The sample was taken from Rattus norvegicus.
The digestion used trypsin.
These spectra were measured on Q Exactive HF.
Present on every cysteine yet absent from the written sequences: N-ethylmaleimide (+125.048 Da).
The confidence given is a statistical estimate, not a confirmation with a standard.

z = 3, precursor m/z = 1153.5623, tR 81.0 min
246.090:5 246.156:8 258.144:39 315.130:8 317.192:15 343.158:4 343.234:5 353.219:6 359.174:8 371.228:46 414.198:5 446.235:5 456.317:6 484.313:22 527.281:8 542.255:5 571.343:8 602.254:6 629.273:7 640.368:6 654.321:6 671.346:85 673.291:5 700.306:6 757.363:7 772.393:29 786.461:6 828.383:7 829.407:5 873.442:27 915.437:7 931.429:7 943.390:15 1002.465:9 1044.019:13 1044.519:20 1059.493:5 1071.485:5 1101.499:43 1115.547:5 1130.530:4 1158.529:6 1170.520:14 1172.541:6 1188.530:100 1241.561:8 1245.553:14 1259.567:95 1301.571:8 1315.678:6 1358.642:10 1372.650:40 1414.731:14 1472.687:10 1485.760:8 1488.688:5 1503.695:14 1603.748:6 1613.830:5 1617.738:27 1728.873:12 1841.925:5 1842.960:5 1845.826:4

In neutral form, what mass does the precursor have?
Take the m/z, subtract 1.00728, multiply what remains by 3, and you get 3457.665 Da.

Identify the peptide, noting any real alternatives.
SAVLISSKPGCFVAGADINMLASCTTPQEAAR (near certain, 99%)

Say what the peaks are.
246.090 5 NM internal
246.156 8 y2
258.144 39 b3
315.130 8 AGAD internal
317.192 15 y3
343.158 4 DIN internal
343.234 5 a4
353.219 6 b4-H2O
359.174 8 INM internal
371.228 46 b4
414.198 5 ADIN internal
446.235 5 y4
456.317 6 a5
484.313 22 b5
527.281 8 ?
542.255 5 ?
571.343 8 b6
602.254 6 ?
629.273 7 PGCFV internal
640.368 6 b7-H2O
654.321 6 y6-NH3
671.346 85 y6
673.291 5 ?
700.306 6 PGCFVA internal
757.363 7 ?
772.393 29 y7
786.461 6 ?
828.383 7 ?
829.407 5 ?
873.442 27 y8
915.437 7 ?
931.429 7 ?
943.390 15 ?
1002.465 9 ?
1044.019 13 b20++
1044.519 20 b20++ M+1
1059.493 5 ?
1071.485 5 ?
1101.499 43 y9
1115.547 5 ?
1130.530 4 ?
1158.529 6 ?
1170.520 14 y10-H2O
1172.541 6 ?
1188.530 100 y10
1241.561 8 y11-H2O
1245.553 14 ?
1259.567 95 y11
1301.571 8 ?
1315.678 6 b12
1358.642 10 ?
1372.650 40 y12
1414.731 14 b13
1472.687 10 ?
1485.760 8 b14
1488.688 5 ?
1503.695 14 y13
1603.748 6 ?
1613.830 5 b16
1617.738 27 y14
1728.873 12 b17
1841.925 5 ?
1842.960 5 ?
1845.826 4 ?